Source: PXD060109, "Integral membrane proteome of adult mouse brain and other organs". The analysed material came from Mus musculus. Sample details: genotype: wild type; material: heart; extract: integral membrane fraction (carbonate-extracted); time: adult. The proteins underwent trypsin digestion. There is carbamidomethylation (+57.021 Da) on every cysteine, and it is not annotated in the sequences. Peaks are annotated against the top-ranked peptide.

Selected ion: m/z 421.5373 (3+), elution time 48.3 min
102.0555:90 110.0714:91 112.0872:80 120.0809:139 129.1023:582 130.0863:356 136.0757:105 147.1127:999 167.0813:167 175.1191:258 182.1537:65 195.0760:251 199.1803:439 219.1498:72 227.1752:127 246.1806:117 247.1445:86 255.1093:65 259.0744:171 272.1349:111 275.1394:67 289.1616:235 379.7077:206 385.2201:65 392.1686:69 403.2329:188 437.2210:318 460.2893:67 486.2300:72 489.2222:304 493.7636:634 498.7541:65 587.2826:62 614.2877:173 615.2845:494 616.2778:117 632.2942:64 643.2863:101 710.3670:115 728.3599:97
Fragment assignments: 102.0555 -> a1, 112.0872 -> imm. R-17, 175.1191 -> y1, 259.0744 -> b2-18, 379.7077 -> y6^2+, 385.2201 -> IDR internal, 392.1686 -> y3, 437.2210 -> y7^2+, 489.2222 -> y4, 493.7636 -> y8^2+, 643.2863 -> b5-18
ID: EM[Oxidation]IDRIPCGR
Confidence in the match: almost certain, 99%
Chemical formula: C50H87N17O17S2 | Mass error: -0.5 ppm | Intensity explained: 29% | Bond coverage: 6 of 9 | Measured neutral mass: 1261.590 Da